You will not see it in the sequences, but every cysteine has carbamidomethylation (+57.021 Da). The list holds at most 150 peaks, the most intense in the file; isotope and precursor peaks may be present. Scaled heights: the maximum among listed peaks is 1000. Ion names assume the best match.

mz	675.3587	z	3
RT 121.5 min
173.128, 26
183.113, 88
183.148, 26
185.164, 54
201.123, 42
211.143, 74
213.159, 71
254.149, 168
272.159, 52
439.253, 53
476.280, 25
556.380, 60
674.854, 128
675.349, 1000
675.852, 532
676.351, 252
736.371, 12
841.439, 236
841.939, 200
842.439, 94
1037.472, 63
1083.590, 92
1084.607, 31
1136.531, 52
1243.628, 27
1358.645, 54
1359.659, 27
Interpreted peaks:
556.38  y5
1083.59  y10
1243.63  y11
1358.65  y12
736.37  y13 2+
841.44  y15 2+
201.12  b2
272.16  b3
183.11  b2-H2O
254.15  b3-H2O
173.13  a2
183.15  int PL-CO
211.14  int PL
439.25  int PLID
841.94  y15 2+ isotope
842.44  y15 2+ 2nd isotope
1359.66  y12 isotope
Matches:
* ISAAPLIDCPACQAPALKK - 0.90
Modified residues: only the fixed ones
Formula: C88H150N24O26S2
Theoretical neutral mass: 2023.0595 Da
Matched intensity: 38%
Cleavages seen: 8 of 18
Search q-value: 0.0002
From protein: Putative regulatory protein FmdB zinc ribbon domain-containing protein (PP_1212, Q88NJ5)
Residues: 21-39
Taxon: Pseudomonas putida

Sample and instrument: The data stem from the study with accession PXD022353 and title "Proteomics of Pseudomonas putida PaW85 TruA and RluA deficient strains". Biological source: Pseudomonas putida KT2440. The protease used was trypsin. These spectra were measured on LTQ Orbitrap XL.